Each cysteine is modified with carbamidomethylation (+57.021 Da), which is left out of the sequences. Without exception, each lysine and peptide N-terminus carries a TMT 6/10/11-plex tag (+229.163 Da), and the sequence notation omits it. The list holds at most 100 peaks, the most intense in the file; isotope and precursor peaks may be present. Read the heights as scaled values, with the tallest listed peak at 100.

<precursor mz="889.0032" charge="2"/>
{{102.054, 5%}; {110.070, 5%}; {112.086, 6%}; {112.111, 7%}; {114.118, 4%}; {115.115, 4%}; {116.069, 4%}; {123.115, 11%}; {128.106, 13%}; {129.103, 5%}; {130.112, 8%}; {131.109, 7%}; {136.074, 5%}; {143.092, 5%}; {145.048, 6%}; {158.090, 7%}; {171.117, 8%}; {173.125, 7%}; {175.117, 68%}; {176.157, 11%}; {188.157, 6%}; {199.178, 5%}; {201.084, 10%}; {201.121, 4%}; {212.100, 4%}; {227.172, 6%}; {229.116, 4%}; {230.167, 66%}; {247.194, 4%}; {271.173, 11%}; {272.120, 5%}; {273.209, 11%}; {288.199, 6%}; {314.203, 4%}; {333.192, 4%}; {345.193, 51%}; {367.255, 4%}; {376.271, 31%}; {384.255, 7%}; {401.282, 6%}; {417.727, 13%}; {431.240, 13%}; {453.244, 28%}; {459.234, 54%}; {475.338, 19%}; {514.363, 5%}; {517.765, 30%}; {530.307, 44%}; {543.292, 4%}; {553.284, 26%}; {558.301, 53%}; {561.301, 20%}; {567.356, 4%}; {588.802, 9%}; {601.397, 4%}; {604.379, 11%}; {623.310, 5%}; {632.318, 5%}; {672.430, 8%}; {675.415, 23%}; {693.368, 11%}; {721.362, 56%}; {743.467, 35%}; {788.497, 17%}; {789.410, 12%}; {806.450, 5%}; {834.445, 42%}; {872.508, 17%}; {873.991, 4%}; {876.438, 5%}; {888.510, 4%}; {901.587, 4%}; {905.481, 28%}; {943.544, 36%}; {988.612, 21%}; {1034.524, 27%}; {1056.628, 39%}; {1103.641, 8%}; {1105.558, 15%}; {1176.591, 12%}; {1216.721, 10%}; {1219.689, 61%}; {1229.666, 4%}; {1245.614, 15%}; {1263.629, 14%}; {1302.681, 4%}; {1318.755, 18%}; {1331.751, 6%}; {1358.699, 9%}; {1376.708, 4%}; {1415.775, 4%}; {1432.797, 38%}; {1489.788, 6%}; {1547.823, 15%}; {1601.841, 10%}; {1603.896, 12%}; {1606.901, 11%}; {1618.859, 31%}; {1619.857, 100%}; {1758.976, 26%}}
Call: DNVYLAEAASLLIR [99%]
Modifications: only the fixed ones
Precursor mass error: -3.7 ppm
Cleavages seen: 13 of 13
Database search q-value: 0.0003
Source protein: CDK5 regulatory subunit-associated protein 3 (NEMVEDRAFT_v1g165217, A7S1A2)
Observed mass: 1775.992 Da
Order not fixed by the main ion series: none
Fragment ions:
102.054	Imm-E
112.086	Imm-R-NH3
136.074	Imm-Y
158.090	y1-NH3+
173.125	int(SL-CO)
175.117	y1+
199.178	int(LL-CO)
201.084	int(AE)
201.121	int(SL)
227.172	int(LL)
230.167	intact tag
271.173	y2-NH3+
272.120	int(AEA)
288.199	y2+
314.203	int(SLL)
345.193	b1+
384.255	y3-NH3+
401.282	y3+
431.240	a2+
459.234	b2+
514.363	y4+
530.307	a3+
558.301	b3+
601.397	y5+
672.430	y6+
693.368	a4+
721.362	b4+
743.467	y7+
806.450	a5+
834.445	b5+
872.508	y8+
905.481	b6+
943.544	y9+
1034.524	b7+
1056.628	y10+
1105.558	b8+
1176.591	b9+
1219.689	y11+
1245.614	b10-H2O+
1263.629	b10+
1318.755	y12+
1358.699	b11-H2O+
1376.708	b11+
1415.775	y13-NH3+
1432.797	y13+
1489.788	b12+

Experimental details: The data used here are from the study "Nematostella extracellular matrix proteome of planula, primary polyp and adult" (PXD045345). The sample was prepared from Nematostella vectensis. Experimental condition: material: decellularized mesoglea (extracellular matrix). The proteins were cleaved with trypsin. Instrument used: Q Exactive.